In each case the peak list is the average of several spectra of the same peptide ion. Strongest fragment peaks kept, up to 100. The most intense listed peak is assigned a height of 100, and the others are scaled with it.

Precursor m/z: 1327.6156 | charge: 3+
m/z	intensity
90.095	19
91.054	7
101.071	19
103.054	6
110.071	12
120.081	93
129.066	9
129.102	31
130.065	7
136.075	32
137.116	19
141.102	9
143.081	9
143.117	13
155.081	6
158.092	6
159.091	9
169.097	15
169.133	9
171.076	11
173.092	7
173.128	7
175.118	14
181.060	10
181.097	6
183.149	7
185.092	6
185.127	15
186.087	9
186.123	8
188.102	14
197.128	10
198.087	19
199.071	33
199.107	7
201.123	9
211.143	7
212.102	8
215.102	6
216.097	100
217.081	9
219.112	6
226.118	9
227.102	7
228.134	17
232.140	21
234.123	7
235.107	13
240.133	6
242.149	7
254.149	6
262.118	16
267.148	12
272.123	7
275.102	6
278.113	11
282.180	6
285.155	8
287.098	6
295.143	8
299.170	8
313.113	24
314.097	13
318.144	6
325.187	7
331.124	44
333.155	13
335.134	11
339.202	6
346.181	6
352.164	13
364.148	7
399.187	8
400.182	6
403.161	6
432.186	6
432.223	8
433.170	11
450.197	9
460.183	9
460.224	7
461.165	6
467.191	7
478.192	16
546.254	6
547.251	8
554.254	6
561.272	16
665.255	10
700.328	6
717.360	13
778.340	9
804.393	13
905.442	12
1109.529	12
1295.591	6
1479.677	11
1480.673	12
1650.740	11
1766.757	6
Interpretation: NTDFFGLVDGLNFAVQYQGKN(+0.98)GN(+0.98)PSGEGFTSGVTNNGR - 45% or NTDFFGLVDGLN(+0.98)FAVQYQGKN(+0.98)GNPSGEGFTSGVTNNGR - 45%
The peaks do not settle the modification site.
Peak identities, taking the likeliest candidate:
175.118 y1
232.140 y2
346.181 y3
460.224 y4
561.272 y5
717.360 y7
804.393 y8
905.442 y9
1109.529 y11
1295.591 y13
1479.677 y15
1766.757 y18
216.097 b2
331.124 b3
478.192 b4
158.092 y1-NH3
700.328 y7-NH3
198.087 b2-H2O
199.071 b2-NH3
313.113 b3-H2O
314.097 b3-NH3
460.183 b4-H2O
461.165 b4-NH3
665.255 b6-NH3
778.340 b7-NH3
188.102 a2
450.197 a4
173.128 internal VT-CO
185.092 internal PS
186.087 internal QG
186.123 internal GK
201.123 internal VT
215.102 internal VD
217.081 internal TD
219.112 internal FA
228.134 internal LN
234.123 internal NF-CO
262.118 internal NF
267.148 internal FF-CO
272.123 internal VDG
285.155 internal GLN
295.143 internal FF
299.170 internal AVQ
333.155 internal NFA
352.164 internal FFG
364.148 internal TDF
400.182 internal DGLN
432.223 internal GLNF
467.191 internal DFFG
101.071 Imm-Q
120.081 Imm-F
136.075 Imm-Y
1480.673 y15 iso1

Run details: Biological source: Escherichia coli. Fragmentation technique: HCD.